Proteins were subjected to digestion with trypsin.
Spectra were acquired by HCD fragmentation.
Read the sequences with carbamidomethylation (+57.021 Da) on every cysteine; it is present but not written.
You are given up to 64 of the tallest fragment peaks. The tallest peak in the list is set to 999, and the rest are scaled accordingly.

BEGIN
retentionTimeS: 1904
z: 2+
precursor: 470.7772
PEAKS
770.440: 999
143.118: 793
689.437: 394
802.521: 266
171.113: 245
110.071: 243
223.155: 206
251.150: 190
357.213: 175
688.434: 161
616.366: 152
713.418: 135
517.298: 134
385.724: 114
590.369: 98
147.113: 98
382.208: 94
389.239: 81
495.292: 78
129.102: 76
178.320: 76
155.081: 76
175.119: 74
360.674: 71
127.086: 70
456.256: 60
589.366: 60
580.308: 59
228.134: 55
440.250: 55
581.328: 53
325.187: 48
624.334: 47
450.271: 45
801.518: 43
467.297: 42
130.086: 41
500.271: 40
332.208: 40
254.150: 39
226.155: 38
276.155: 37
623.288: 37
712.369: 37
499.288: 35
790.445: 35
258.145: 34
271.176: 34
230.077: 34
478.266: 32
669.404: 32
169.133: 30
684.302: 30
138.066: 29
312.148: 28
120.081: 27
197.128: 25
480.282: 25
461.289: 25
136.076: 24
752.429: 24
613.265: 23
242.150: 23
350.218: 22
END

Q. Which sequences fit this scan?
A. AVGPVQIEK (confidence 99%)

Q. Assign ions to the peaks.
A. y1 at 147.113, y2 at 276.155, y3 at 389.239, y4 at 517.298, y5 at 616.366, y6 at 713.418, y6 2+ at 357.213, y7 at 770.440, y7 2+ at 385.724, b2 at 171.113, b3 at 228.134, b4 at 325.187, y1-H2O at 129.102, y1-NH3 at 130.086, y2-H2O at 258.145, y4-H2O at 499.288, y4-NH3 at 500.271, y7-H2O at 752.429, a2 at 143.118, internal GP-CO at 127.086, internal GP at 155.081, internal PV-CO at 169.133, internal PV at 197.128, internal QI at 242.150, internal VGP at 254.150, internal GPVQ at 382.208

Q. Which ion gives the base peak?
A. m/z 770.440, ion y7, the last 7 residues (GPVQIEK), charge 1+.

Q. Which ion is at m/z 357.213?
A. For m/z 357.213, the assignment is y6 2+: the last 6 residues (PVQIEK), charge 2+.

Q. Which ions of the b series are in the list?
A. b2, b3 and b4.

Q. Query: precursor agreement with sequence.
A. That is an error of +1.0 ppm, since the calculated m/z is 470.7767.